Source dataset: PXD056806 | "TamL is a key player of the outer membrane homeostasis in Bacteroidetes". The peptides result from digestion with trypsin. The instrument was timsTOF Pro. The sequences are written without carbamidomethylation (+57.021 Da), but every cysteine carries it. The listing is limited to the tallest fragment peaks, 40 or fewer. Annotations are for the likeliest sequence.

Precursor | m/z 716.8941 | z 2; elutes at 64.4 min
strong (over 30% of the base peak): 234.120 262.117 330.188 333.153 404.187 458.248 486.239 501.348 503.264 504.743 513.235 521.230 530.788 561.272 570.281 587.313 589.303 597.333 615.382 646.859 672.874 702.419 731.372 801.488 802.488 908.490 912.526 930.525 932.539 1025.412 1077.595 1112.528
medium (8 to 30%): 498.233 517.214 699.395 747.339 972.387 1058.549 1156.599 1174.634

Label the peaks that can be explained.
501.348,y4
615.382,y5 +N
702.419,y6 +S
801.488,y7 +V
930.525,y8 +E
1077.595,y9 +F
503.264,b5
731.372,b7 +EV
912.526,y8-H2O
530.788,y9-NH3^2
1174.634,y10-NH3
587.313,y10-H2O^2
672.874,y12-NH3^2
486.239,b5-NH3

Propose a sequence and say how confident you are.
AAVNFEVSNQLIK
Certainty: 99%

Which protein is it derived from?
Aspartate kinase (SAMN05444388_105322, A0A1M5PCB8), residues 161 to 173.

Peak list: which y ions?
y4, y5, y6, y7, y8 and y9.